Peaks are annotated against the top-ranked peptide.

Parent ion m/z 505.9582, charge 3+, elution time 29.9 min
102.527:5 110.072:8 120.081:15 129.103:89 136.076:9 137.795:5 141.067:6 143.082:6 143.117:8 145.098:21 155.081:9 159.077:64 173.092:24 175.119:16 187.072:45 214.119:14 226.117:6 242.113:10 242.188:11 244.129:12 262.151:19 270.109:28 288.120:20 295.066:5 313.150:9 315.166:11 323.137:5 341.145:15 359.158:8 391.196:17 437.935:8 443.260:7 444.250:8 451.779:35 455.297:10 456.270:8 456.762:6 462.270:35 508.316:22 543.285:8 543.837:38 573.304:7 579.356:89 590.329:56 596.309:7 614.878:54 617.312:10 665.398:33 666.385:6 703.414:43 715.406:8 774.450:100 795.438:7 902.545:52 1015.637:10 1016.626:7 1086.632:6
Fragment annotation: 143.082 -> int AA | 145.098 -> int AT-CO | 155.081 -> int AT-H2O | 159.077 -> a2 | 173.092 -> int AT | 175.119 -> y1 | 187.072 -> b2 | 214.119 -> int AAA | 226.117 -> int ATA-H2O | 242.188 -> int LK | 244.129 -> int ATA | 270.109 -> b3-H2O | 288.120 -> b3 | 315.166 -> int ATAA | 341.145 -> b4-H2O | 359.158 -> b4 | 443.260 -> y8-NH3(2+) | 451.779 -> y8(2+) | 462.270 -> y4 | 508.316 -> y9(2+) | 543.837 -> y10(2+) | 573.304 -> y5-NH3 | 579.356 -> y11(2+) | 590.329 -> y5 | 596.309 -> b7-H2O | 614.878 -> y12(2+) | 665.398 -> y13(2+) | 703.414 -> y6 | 774.450 -> y7 | 795.438 -> b9-H2O | 902.545 -> y8 | 1015.637 -> y9
Best candidate: DATAAALKAIQSTVR
Confidence in the match: 99%
Chemical formula: C64H114N20O22
Calculated monoisotopic mass: 1514.8417 Da
Precursor error: +7.3 ppm
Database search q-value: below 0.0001
From protein: CoB--CoM heterodisulfide reductase iron-sulfur subunit A 2 (DEACI_0456, A0A8S0XUX4)
Residues: 400-414
Protein's organism: Acididesulfobacillus acetoxydans
Observed mass: 1514.853 Da
Stretches of unproven order: D1-A2, S12-V14

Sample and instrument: Organism: Acididesulfobacillus acetoxydans. Sample conditions: strain: DSM 29876; material: cells; medium: anoxic basal medium with glycerol and yeast extract; time: mid-exponential phase; treatment: sulfate as electron acceptor (20 mM sulfate). Digest: trypsin. Fragmentation: HCD; instrument: Orbitrap Exploris 480.